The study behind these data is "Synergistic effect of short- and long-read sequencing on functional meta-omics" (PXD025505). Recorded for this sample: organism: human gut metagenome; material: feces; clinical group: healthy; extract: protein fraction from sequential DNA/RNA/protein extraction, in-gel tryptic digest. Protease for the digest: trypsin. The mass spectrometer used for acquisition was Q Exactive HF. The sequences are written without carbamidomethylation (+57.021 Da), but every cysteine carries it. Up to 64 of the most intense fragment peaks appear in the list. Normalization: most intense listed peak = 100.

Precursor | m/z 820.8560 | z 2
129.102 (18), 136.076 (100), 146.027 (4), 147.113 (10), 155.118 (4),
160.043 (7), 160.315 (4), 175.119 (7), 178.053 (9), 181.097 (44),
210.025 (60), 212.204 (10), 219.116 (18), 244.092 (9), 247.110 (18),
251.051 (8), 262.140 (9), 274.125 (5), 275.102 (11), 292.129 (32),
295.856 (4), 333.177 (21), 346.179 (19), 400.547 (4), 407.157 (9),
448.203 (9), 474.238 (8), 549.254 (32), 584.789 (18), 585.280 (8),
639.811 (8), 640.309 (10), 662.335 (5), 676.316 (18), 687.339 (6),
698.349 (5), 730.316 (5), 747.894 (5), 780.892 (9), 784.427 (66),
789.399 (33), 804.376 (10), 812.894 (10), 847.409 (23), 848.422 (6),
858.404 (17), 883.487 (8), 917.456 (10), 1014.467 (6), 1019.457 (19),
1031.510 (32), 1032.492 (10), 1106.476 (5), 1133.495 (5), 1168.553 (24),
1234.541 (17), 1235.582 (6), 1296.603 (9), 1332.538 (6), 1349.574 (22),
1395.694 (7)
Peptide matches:
1. YQDTNGDGQITDADK (confidence 99%)
Modified residues: none
Elemental formula: C66H101N19O30
Theoretical neutral mass: 1639.6962 Da
Backbone bonds with an ion: 11 of 14
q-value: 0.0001
Residues the ladder does not order: Y1-Q2, G6-D7, G8-Q9
Peak assignments:
y(1): 147.113
y(2): 262.140
y(3): 333.177
y(4): 448.203
y(5): 549.254
y(6): 662.335
y(8): 847.409
y(10): 1019.457
y(11): 1133.495
y(12): 1234.541
y(13): 1349.574
b(2): 292.129
b(3): 407.157
y(1)-H2O: 129.102
y(13)-NH3: 1332.538
y(14)-H2O(2+): 730.316
b(2)-NH3: 275.102
immonium Y: 136.076